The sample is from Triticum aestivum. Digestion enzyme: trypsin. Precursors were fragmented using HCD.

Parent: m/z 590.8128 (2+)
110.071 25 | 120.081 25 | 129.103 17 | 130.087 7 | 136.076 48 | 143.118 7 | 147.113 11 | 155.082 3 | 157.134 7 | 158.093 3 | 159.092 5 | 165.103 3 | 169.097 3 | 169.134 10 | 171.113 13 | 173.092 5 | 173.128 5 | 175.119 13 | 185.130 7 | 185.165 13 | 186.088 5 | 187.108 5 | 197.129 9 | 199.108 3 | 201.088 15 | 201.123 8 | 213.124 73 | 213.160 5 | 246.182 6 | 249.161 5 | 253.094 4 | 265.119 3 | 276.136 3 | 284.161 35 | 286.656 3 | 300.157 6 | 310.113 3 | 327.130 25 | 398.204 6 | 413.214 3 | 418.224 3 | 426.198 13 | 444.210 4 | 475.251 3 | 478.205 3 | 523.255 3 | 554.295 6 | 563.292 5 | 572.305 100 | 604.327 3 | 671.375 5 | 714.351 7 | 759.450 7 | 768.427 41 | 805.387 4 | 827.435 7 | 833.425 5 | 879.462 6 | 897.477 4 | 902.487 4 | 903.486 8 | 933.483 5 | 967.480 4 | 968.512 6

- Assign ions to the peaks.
  129.10 -> y1-H2O, 130.09 -> y1-NH3, 143.12 -> VA-CO internal, 147.11 -> y1, 155.08 -> PG internal, 169.13 -> PV-CO internal, 171.11 -> VA internal, 173.09 -> AE-CO internal, 185.13 -> a2, 197.13 -> PV internal, 201.09 -> AE internal, 213.12 -> b2, 246.18 -> y2, 284.16 -> b3, 286.66 -> y6++, 300.16 -> VAE internal, 327.13 -> PGGD internal, 426.20 -> PGGDV internal, 475.25 -> y5, 523.26 -> PVPGGD internal, 554.30 -> y6-H2O, 572.31 -> y6, 671.38 -> y7, 768.43 -> y8, 879.46 -> y9-H2O, 897.48 -> y9, 968.51 -> y10

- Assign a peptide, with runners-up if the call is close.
  (ac)-AVAEPVPGGDVK [confident, 99%]

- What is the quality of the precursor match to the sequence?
  The error is -2.1 ppm relative to the theoretical m/z of 590.8141.

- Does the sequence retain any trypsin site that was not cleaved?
  None were missed.

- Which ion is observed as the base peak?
  The signal at m/z 572.305 is annotated y6: the last 6 residues (PGGDVK), charge 1+.

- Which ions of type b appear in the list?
  b2 and b3.